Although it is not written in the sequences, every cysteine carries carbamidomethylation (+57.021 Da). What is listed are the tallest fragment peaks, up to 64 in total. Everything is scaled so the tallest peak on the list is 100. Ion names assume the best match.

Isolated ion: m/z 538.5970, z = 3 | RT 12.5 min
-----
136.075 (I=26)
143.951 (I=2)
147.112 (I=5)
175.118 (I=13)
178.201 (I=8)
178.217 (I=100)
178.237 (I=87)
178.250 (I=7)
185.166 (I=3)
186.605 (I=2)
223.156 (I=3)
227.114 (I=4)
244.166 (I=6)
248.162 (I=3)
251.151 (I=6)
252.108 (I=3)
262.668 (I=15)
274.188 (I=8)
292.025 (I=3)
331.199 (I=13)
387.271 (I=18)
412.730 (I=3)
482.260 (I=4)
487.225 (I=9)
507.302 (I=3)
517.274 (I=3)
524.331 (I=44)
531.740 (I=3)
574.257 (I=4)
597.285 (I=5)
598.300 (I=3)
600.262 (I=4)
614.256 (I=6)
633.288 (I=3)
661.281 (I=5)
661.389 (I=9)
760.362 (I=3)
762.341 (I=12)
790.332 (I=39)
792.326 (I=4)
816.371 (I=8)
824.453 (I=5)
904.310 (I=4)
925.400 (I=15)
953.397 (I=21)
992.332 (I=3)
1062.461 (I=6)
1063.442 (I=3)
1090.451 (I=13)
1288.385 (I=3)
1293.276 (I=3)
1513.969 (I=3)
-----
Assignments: {"y1": 175.118, "y2": 274.188, "y3": 387.271, "y4": 524.331, "y4++": 262.668, "y5": 661.389, "y5++": 331.199, "y6": 824.453, "y6++": 412.730, "b3++": 186.605, "b4": 487.225, "b5": 574.257, "b7": 790.332, "b8": 953.397, "b9": 1090.451, "b10++": 614.256, "y4-NH3": 507.302, "b2-NH3": 227.114, "a7": 762.341, "a8": 925.400, "a9": 1062.461, "int HL-CO": 223.156, "int HL": 251.151, "immonium Y": 136.075}
Interpretation: SRQDSSEYHHLVR [0.99]
Mods: none | Formula: C67H104N24O23 | Theoretical neutral mass: 1612.7706 Da | Precursor error: -0.9 ppm | Intensity explained: 50% | Cleavages seen: 9 of 12 | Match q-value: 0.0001 | Observed mass: 1612.769 Da

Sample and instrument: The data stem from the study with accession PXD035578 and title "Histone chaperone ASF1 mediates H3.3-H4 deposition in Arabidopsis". The sample under study is from Arabidopsis thaliana. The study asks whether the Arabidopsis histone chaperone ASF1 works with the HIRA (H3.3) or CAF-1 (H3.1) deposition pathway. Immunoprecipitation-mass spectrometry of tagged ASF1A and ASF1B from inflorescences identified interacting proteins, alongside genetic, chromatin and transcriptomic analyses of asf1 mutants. Sample details: strain: Col-0; method: IP-MS, 140 min gradient, Orbitrap. The proteins were cleaved with trypsin. Fragment ions were generated by HCD.